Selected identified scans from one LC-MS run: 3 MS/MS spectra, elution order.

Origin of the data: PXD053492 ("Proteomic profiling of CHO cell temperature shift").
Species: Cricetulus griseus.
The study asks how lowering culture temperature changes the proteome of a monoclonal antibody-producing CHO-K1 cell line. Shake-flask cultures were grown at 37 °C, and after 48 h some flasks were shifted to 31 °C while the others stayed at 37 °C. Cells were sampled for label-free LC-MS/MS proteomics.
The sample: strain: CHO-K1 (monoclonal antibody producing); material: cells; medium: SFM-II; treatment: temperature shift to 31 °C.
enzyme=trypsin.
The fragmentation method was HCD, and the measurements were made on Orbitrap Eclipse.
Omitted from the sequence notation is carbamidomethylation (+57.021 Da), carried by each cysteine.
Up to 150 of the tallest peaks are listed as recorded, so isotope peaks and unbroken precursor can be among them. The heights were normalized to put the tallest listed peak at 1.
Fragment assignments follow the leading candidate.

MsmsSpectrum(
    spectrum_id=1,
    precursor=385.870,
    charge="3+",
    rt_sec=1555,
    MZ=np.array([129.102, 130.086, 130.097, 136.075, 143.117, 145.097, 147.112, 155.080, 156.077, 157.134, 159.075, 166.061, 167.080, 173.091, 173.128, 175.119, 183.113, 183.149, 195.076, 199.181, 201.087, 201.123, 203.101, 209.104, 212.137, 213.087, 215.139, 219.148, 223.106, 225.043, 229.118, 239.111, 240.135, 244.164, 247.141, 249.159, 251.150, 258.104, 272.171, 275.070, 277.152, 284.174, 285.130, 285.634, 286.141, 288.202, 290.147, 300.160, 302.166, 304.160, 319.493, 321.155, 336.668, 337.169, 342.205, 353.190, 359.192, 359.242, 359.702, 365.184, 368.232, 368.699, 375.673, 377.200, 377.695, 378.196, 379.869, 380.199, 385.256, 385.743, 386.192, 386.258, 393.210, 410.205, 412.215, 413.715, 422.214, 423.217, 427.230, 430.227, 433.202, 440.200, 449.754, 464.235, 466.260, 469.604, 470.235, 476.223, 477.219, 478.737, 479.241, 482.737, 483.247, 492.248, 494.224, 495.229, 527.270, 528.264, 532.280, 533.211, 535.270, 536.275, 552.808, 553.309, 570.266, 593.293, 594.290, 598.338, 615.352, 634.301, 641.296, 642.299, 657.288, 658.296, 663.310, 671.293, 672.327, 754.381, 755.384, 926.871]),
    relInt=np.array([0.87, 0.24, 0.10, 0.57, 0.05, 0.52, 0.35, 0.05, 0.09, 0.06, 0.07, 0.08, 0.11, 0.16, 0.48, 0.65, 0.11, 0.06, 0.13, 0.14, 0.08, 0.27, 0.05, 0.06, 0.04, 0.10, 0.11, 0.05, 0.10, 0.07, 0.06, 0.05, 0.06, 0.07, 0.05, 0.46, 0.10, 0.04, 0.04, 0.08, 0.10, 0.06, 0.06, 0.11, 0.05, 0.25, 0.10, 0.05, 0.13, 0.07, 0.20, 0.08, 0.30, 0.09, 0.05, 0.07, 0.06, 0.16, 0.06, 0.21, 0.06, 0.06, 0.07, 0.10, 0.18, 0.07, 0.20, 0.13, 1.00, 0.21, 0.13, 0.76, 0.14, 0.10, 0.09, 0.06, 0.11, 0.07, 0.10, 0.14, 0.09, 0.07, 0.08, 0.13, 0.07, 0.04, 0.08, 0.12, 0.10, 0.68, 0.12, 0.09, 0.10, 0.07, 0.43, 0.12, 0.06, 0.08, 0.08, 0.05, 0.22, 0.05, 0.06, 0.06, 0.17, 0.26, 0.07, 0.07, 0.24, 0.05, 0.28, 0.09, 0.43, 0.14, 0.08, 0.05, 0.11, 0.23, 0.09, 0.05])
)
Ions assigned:
129.102: y1-H2O
130.086: y1-NH3
147.112: y1
258.104: b2
302.166: b5-H2O^2+
336.668: y6^2+
337.169: y6^2+ iso1
359.192: y3-H2O
377.200: y3
379.869: p-H2O^3+
393.210: y7^2+
449.754: y8^2+
464.235: y4
466.260: b4-H2O
535.270: y5
536.275: y5 iso1
672.327: y6
Proposed peptide: QELIHASTEK
Est. probability: 90%
Elemental formula: C49H82N14O18

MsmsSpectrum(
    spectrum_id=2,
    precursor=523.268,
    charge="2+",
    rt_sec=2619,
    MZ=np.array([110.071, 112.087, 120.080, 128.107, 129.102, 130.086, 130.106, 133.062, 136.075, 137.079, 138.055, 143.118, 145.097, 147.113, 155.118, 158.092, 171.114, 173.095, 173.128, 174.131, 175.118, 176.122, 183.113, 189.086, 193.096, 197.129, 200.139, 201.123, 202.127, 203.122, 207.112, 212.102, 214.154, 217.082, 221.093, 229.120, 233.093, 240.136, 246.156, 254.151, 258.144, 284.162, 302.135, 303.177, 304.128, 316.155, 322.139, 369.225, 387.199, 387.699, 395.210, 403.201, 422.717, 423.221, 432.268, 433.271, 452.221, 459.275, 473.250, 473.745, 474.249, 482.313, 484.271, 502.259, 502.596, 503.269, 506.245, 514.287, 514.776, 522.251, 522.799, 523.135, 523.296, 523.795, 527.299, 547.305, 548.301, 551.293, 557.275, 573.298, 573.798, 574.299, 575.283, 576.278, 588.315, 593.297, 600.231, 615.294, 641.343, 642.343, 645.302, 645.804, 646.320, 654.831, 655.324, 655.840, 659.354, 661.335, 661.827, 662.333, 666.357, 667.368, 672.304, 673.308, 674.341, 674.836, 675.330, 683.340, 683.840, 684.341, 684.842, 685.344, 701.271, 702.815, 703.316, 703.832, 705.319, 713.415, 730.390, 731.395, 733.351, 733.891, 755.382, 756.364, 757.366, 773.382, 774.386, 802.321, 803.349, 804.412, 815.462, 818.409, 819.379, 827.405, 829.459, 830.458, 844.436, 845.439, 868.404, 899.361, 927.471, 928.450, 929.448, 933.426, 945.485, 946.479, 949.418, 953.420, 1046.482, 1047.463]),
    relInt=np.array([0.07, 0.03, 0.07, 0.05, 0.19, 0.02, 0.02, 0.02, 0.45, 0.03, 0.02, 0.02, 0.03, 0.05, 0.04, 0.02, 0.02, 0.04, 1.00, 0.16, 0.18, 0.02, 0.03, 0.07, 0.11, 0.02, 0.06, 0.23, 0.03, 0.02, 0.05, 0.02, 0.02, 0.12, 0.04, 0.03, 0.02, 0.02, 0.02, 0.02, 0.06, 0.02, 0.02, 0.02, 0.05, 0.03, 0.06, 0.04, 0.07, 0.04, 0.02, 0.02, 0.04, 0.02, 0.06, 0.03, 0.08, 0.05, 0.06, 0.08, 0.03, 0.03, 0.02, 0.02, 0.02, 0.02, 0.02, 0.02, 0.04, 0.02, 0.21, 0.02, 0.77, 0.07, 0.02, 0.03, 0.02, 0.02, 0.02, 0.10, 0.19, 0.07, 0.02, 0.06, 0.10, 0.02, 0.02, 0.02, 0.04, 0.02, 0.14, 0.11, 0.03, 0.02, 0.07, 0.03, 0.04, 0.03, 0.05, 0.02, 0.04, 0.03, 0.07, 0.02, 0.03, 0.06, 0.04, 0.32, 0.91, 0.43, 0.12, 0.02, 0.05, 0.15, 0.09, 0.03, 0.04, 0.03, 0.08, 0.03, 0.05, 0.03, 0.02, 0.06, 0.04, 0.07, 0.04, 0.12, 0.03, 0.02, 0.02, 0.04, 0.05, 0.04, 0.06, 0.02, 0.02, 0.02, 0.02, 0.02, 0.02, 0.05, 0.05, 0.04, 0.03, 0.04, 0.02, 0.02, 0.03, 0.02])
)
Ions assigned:
129.102: y1-H2O
130.086: y1-NH3
130.106: y1-H2O iso1
147.113: y1
189.086: a2
217.082: b2
473.250: y4-H2O
588.315: y5
659.354: y6
730.390: y7
731.395: y7 iso1
829.459: y8
830.458: y8 iso1
Proposed peptide: SEVAAPCALK
Est. probability: 90%
Elemental formula: C44H76N12O15S

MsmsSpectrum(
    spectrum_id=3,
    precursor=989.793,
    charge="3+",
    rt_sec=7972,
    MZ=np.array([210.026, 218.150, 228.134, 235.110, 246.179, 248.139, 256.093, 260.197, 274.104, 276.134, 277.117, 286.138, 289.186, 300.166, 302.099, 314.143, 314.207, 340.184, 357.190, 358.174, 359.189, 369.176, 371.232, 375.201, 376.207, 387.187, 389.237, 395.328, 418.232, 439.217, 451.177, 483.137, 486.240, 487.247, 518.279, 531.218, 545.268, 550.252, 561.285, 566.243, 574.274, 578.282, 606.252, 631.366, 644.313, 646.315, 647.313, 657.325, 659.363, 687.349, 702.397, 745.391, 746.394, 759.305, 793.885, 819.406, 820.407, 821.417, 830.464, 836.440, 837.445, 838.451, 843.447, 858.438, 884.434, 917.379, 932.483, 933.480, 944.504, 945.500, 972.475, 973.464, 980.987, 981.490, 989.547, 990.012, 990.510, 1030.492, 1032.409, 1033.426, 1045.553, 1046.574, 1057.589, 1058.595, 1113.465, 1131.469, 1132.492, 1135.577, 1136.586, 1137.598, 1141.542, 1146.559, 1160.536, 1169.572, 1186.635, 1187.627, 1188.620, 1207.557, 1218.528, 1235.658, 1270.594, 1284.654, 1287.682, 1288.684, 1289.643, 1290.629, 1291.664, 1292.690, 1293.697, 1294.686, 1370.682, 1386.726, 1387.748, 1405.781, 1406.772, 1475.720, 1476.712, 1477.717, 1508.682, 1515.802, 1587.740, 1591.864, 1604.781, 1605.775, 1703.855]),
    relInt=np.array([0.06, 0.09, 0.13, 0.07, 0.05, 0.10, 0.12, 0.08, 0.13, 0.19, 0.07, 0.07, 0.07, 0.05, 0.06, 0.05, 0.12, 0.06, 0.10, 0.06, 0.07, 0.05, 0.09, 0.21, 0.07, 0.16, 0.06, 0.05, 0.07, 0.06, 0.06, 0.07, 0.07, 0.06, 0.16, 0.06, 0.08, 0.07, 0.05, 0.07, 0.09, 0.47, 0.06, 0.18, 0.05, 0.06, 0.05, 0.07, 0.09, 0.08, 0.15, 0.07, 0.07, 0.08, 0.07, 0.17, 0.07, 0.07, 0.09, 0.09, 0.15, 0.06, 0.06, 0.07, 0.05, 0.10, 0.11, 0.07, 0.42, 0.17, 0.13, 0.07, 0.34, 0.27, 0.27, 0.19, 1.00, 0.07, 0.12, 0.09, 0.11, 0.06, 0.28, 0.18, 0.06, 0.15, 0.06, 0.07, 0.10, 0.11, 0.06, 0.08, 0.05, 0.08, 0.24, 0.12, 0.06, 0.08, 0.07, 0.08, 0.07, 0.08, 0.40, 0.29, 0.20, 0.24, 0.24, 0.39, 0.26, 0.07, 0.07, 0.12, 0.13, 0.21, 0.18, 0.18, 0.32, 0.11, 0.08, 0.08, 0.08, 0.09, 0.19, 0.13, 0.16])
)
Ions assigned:
260.197: y2
274.104: a3
286.138: internal-DGL
302.099: b3
314.143: internal-NQA
371.232: y3-H2O
387.187: internal-GLSE
389.237: y3
518.279: y4
631.366: y5
702.397: y6
759.305: b7
830.464: y7
917.379: b9
944.504: y8
945.500: y8 iso1
1032.409: b10
1057.589: y9
1058.595: y9 iso1
1113.465: b11-H2O
1131.469: b11
1186.635: y10
1218.528: b12
1287.682: y11
1288.684: y11 iso1
1386.726: y12
1515.802: y13
Proposed peptide: EDGLSEQSADVSSFEVTELNQALEEIK
Est. probability: 90%
Elemental formula: C125H199N31O52
Further peaks fit a co-eluting peptide: QFVQWDELLCQLEAAK (2+, m/z 989.49): y2 218.150, b2 276.134, y3 289.186, b3 375.201, y4 418.232, y7 819.406, y8 932.483, y11 1289.643, y12 1475.720